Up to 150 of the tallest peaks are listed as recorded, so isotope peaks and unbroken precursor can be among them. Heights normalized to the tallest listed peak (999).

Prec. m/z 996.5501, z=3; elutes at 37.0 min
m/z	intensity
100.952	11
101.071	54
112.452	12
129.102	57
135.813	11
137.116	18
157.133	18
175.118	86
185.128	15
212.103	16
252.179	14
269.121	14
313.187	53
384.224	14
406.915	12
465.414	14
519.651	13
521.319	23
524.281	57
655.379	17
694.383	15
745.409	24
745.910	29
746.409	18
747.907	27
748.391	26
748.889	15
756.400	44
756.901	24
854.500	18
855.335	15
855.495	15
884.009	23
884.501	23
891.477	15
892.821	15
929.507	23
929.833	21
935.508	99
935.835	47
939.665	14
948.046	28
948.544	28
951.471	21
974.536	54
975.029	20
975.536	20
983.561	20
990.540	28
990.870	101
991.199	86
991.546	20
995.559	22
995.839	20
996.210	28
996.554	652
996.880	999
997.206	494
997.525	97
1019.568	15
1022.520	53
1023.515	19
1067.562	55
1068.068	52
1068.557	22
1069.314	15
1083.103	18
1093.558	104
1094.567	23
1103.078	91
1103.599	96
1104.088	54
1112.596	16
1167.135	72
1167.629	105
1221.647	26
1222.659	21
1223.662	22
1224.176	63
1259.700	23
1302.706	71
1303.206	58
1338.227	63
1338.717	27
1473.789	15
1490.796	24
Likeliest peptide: ALQASALKAWGGKKENLKAAQEEYVKR
Match confidence: 0.99
Molecular formula: C133H219N39O39
Error: -2.3 ppm
Bond coverage: 15 of 26
Precursor neutral mass: 2986.628 Da
Fragment annotation: Q immonium 101.071, a2 157.133, y1 175.118, b2 185.128, b3 313.187, b4 384.224, b6-H2O 524.281, b7 655.379, y5 694.383, b9 854.500, b9 isotope 855.495, b17++ 884.009, b18++ 948.046, b18++ isotope 948.544, y7 951.471, y17++ 974.536, b19++ 983.561, p-H2O+++ 990.540, p-NH3+++ 990.870, p-NH3+++ isotope 991.199, p+++ 996.554, p+++ isotope 996.880, p+++ 2nd isotope 997.206, y8 1022.520, y8 isotope 1023.515, y18++ 1067.562, y18++ isotope 1068.068, b21++ 1083.103, y9 1093.558, y9 isotope 1094.567, y19++ 1103.078, y20++ 1167.135, y20++ isotope 1167.629, y10 1221.647, y10 isotope 1222.659, y21++ 1223.662, y23++ 1302.706, y23++ isotope 1303.206, y24++ 1338.227

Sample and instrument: Taxonomy: Homo sapiens. Experimental condition: material: cell lysate; method: SILAC, Q Exactive; silac pair: MCF-10A vs MCF-7. Digest: trypsin. Spectra were acquired by HCD fragmentation.